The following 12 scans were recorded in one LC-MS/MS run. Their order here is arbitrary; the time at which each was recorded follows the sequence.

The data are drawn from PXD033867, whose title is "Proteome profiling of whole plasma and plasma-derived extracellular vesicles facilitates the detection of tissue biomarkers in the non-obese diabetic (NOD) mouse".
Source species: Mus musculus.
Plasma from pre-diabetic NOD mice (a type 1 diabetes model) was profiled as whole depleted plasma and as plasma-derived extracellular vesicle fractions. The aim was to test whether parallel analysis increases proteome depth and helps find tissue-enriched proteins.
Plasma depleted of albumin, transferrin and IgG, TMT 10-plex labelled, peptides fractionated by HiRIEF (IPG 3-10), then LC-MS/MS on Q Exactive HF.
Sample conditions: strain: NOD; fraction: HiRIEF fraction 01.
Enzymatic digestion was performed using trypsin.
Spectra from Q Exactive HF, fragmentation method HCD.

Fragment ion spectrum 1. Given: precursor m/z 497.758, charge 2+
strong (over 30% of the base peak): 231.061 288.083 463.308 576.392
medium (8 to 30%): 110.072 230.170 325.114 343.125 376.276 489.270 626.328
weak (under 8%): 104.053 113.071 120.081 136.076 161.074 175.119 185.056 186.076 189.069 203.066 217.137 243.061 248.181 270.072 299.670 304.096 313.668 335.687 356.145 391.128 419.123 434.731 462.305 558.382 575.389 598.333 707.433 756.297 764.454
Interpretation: DDGMLSK(+229.16)
Estimated probability: 98%
Ions assigned:
y1 376.276
y2 463.308
y3 576.392
y4 707.433
y5 764.454
b2 231.061
b3 288.083
b4 419.123
y3-18 558.382
b3-18 270.072
a2 203.066
a4 391.128
GM-28 internal 161.074
GM internal 189.069
DGM internal 304.096
immonium M 104.053
intact tag 230.170
Recorded at 34.2 min

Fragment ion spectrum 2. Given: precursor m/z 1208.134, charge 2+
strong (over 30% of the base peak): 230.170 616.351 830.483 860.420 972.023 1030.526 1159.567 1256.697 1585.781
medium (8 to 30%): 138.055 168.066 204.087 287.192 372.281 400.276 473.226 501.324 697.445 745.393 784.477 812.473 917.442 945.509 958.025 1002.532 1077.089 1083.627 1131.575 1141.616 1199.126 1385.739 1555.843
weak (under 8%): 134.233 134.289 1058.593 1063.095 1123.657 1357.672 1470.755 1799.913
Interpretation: (+229.16)-GLTDEDGLEPTIDK(+229.16)PLED
Estimated probability: 99%
Ions assigned:
y4 473.226
y5 830.483
y6 945.509
y7 1058.593
y9 1256.697
y10 1385.739
y12 1555.843
y14 1799.913
b1 287.192
b2 400.276
b3 501.324
b4 616.351
b5 745.393
b6 860.420
b7 917.442
b8 1030.526
b9 1159.567
b11 1357.672
b12 1470.755
b13 1585.781
b14^2 972.023
b16^2 1077.089
b17^2 1141.616
y5-18 812.473
a2 372.281
a8 1002.532
a9 1131.575
parent-18^2 1199.126
K(+229.16)PLE internal 697.445
PTIDK(+229.16) internal 784.477
intact tag 230.170
Recorded at 46.9 min

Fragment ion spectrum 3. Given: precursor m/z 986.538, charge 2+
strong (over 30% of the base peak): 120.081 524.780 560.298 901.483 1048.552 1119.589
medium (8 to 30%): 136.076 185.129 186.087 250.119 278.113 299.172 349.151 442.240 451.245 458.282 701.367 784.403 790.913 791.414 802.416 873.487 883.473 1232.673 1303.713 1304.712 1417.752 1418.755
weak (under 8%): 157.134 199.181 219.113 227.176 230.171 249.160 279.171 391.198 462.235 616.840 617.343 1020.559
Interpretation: (+229.16)-LDQDTVFALANYILF
Estimated probability: 99%
Ions assigned:
y2 279.171
b2 458.282
b4 701.367
b5 802.416
b6 901.483
b7 1048.552
b8 1119.589
b9 1232.673
b10 1303.713
b11 1417.752
b5-18 784.403
b6-18 883.473
a6 873.487
a7 1020.559
AL-28 internal 157.134
AL internal 185.129
AN internal 186.087
IL-28 internal 199.181
FA internal 219.113
IL internal 227.176
NY-28 internal 250.119
NY internal 278.113
LAN internal 299.172
ANY internal 349.151
NYI internal 391.198
LANY internal 462.235
immonium F 120.081
immonium Y 136.076
intact tag 230.171
b10 isotope 1304.712
b11 isotope 1418.755
Recorded at 65.2 min

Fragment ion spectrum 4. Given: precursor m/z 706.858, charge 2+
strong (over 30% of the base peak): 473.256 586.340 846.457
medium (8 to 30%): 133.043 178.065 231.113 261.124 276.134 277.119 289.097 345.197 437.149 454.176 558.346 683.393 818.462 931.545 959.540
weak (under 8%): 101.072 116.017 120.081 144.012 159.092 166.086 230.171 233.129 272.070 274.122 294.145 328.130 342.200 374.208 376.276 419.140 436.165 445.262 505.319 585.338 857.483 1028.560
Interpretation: (+229.16)-DQLPYIC(+57.02)QF
Estimated probability: 99%
Ions assigned:
y1 166.086
y2 294.145
y3 454.176
b1 345.197
b2 473.256
b3 586.340
b4 683.393
b5 846.457
b6 959.540
y2-18 276.134
y2-17 277.119
y3-18 436.165
y3-17 437.149
a2 445.262
a3 558.346
a5 818.462
a6 931.545
PY-28 internal 233.129
PY internal 261.124
IC(+57.02) internal 274.122
C(+57.02)Q internal 289.097
LPY internal 374.208
immonium Q 101.072
immonium F 120.081
immonium C(cam) 133.043
intact tag 230.171
Recorded at 53.3 min

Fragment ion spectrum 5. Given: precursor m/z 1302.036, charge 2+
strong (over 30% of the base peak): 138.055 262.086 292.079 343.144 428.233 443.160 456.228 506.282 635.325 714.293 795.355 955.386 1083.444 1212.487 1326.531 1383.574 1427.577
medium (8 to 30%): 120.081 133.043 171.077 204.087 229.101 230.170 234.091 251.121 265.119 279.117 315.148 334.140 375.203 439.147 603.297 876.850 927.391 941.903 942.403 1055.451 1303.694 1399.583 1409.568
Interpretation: (+229.16)-FEEC(+57.02)C(+57.02)QENTPMNIFMC(+57.02)TY
Estimated probability: 99%
Ions assigned:
y3 443.160
b2 506.282
b3 635.325
b4 795.355
b5 955.386
b6 1083.444
b7 1212.487
b8 1326.531
b9 1427.577
y2-18 265.119
b9-18 1409.568
a5 927.391
a6 1055.451
a9 1399.583
PM internal 229.101
C(+57.02)T-28 internal 234.091
FM-28 internal 251.121
C(+57.02)T internal 262.086
FM internal 279.117
MC(+57.02) internal 292.079
PMN internal 343.144
NIF internal 375.203
FMC(+57.02) internal 439.147
PMNI internal 456.228
PMNIF internal 603.297
immonium F 120.081
immonium C(cam) 133.043
intact tag 230.170
Recorded at 58.8 min

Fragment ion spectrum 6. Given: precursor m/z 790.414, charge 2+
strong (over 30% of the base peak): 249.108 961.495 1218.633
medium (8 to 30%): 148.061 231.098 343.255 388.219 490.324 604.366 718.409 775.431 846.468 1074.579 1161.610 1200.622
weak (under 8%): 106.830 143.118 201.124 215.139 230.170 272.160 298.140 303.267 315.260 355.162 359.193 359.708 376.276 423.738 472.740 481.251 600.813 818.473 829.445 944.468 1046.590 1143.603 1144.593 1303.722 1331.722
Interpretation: (+229.16)-IFNNGADLSGITE
Estimated probability: 99%
Ions assigned:
y1 148.061
y2 249.108
b1 343.255
b2 490.324
b3 604.366
b4 718.409
b5 775.431
b6 846.468
b7 961.495
b8 1074.579
b9 1161.610
b10 1218.633
b11 1331.722
y2-18 231.098
b6-17 829.445
b7-17 944.468
b9-18 1143.603
b9-17 1144.593
b10-18 1200.622
a1 315.260
a6 818.473
a8 1046.590
a11 1303.722
LS internal 201.124
IT internal 215.139
GIT internal 272.160
SGIT internal 359.193
intact tag 230.170
Recorded at 51.6 min

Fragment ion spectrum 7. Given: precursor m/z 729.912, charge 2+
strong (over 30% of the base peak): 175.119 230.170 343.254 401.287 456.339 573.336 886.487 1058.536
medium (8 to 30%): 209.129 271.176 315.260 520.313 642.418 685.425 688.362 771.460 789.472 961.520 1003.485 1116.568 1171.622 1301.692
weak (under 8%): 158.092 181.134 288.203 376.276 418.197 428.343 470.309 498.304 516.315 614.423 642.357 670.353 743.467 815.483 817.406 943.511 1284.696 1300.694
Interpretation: (+229.16)-LLWEN(+0.98)GN(+0.98)LLR
Estimated probability: 99%
Ions assigned:
y1 175.119
y2 288.203
y3 401.287
y4 516.315
y5 573.336
y6 688.362
y7 817.406
y8 1003.485
y9 1116.568
b1 343.254
b2 456.339
b3 642.418
b4 771.460
b5 886.487
b6 943.511
b7 1058.536
b8 1171.622
b9 1284.696
y1-17 158.092
y2-17 271.176
y4-18 498.304
a1 315.260
a2 428.343
a3 614.423
a4 743.467
intact tag 230.170
Recorded at 55.4 min

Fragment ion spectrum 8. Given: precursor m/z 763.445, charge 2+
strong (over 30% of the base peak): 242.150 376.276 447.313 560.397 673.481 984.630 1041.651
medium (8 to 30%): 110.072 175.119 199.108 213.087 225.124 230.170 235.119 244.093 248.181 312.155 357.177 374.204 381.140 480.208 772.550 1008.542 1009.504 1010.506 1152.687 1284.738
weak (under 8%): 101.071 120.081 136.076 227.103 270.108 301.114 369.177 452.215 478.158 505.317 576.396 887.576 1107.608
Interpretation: LQDQGPDVLLAK(+229.16)
Estimated probability: 99%
Ions assigned:
y1 376.276
y2 447.313
y3 560.397
y4 673.481
y5 772.550
y6 887.576
y7 984.630
y8 1041.651
y10 1284.738
b2 242.150
b3 357.177
y9-17 1152.687
b2-17 225.124
PD internal 213.087
QD internal 244.093
GPD internal 270.108
DQG internal 301.114
PDV internal 312.155
GPDV internal 369.177
immonium Q 101.071
intact tag 230.170
Recorded at 41.1 min

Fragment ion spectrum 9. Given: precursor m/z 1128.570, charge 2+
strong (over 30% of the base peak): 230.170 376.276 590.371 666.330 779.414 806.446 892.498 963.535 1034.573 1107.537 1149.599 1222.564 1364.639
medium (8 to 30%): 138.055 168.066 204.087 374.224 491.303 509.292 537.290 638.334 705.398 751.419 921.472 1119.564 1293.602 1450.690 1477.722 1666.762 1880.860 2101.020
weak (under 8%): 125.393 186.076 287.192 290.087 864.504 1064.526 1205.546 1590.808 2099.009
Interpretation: (+229.16)-GSYEIIAAN(+0.98)GEDTDVDK(+229.16)
Estimated probability: 99%
Ions assigned:
y1 376.276
y2 491.303
y3 590.371
y4 705.398
y5 806.446
y6 921.472
y8 1107.537
y9 1222.564
y10 1293.602
y11 1364.639
y12 1477.722
y13 1590.808
b1 287.192
b2 374.224
b3 537.290
b4 666.330
b5 779.414
b6 892.498
b7 963.535
b8 1034.573
b9 1149.599
b12 1450.690
b14 1666.762
b16 1880.860
y9-17 1205.546
a3 509.292
a4 638.334
a5 751.419
a6 864.504
parent-18^2 1119.564
intact tag 230.170
Recorded at 40.8 min

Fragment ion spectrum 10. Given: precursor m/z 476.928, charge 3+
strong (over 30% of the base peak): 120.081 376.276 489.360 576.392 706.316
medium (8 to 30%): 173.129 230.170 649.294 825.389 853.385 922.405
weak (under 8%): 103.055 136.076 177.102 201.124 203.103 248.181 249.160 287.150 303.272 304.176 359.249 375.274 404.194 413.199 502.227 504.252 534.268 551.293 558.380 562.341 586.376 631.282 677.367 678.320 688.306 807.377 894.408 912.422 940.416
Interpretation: FRTEDGFSLK(+229.16)
Estimated probability: 99%
Ions assigned:
y1 376.276
y2 489.360
y3 576.392
b2 304.176
b4 534.268
b5 649.294
b6 706.316
b7 853.385
b8 940.416
y1-17 359.249
y3-18 558.380
b2-17 287.150
b5-18 631.282
b6-18 688.306
b8-18 922.405
a6 678.320
a7 825.389
a8 912.422
SL-28 internal 173.129
SL internal 201.124
RTED internal 502.227
immonium F 120.081
intact tag 230.170
Recorded at 34.4 min

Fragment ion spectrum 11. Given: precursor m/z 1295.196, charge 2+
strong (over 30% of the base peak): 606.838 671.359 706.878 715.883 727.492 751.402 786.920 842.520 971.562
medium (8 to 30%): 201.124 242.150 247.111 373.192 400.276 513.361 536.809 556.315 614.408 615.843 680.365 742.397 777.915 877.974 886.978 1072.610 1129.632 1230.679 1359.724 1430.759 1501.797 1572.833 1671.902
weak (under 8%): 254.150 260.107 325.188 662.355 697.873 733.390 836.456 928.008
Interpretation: (+229.16)-AVLTIDETGTEAAAVTVLQMVPM
Estimated probability: 99%
Ions assigned:
y2 247.111
b2 400.276
b3 513.361
b4 614.408
b5 727.492
b6 842.520
b7 971.562
b8 1072.610
b9 1129.632
b10 1230.679
b11 1359.724
b12 1430.759
b13 1501.797
b14 1572.833
b15 1671.902
AAV internal 242.150
LQM internal 373.192
Recorded at 64.6 min

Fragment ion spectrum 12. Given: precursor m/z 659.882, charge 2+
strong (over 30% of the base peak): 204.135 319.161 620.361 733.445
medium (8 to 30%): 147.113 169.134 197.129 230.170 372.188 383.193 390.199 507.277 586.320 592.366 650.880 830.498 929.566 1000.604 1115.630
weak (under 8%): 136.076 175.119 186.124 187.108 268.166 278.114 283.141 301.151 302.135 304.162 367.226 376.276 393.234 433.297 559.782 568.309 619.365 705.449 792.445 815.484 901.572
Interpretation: (+229.16)-GGYILPWQR
Estimated probability: 90%
Ions assigned:
y1 175.119
b3 507.277
b4 620.361
b5 733.445
b6 830.498
a4 592.366
a5 705.449
immonium Y 136.076
intact tag 230.170
Recorded at 42.5 min